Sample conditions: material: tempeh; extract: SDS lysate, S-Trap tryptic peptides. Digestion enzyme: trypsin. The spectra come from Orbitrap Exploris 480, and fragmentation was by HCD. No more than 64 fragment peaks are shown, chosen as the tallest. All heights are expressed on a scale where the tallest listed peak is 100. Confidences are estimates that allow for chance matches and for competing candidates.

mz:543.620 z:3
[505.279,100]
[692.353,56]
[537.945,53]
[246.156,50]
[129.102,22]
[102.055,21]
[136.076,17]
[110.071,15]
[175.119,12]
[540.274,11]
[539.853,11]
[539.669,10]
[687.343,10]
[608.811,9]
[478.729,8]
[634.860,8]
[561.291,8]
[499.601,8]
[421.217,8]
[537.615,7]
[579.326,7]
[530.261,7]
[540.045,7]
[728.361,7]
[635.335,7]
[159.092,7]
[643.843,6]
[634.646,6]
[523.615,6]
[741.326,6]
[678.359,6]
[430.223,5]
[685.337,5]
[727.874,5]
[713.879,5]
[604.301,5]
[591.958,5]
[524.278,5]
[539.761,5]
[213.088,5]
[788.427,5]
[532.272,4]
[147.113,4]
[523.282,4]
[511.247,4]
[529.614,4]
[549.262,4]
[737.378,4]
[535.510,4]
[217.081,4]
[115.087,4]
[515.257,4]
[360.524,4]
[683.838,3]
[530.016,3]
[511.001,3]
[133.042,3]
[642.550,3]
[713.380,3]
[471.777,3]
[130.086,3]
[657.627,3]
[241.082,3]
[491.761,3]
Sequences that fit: {"DAREAAARDAKVEAR": 0.98}
Chemical formula: C65H113N25O24 | Monoisotopic mass: 1627.8390 Da | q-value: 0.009 | Measured neutral mass: 1627.838 Da | Order not shown by the fragments: A2-R3, A5-R8, A10-E13
Ion assignments:
y1	175.119
y2	246.156
y7	788.427
y11^2	579.326
y12^2	643.843
y14^3	505.279
b8^2	421.217
b9^2	478.729
b13^2	692.353
b14^2	727.874
y12-17^2	635.335
y13-17^2	713.380
b13-17^2	683.838
parent-18^3	537.615
parent-17^3	537.945
imm. E	102.055
y13-17^2 M+1	713.879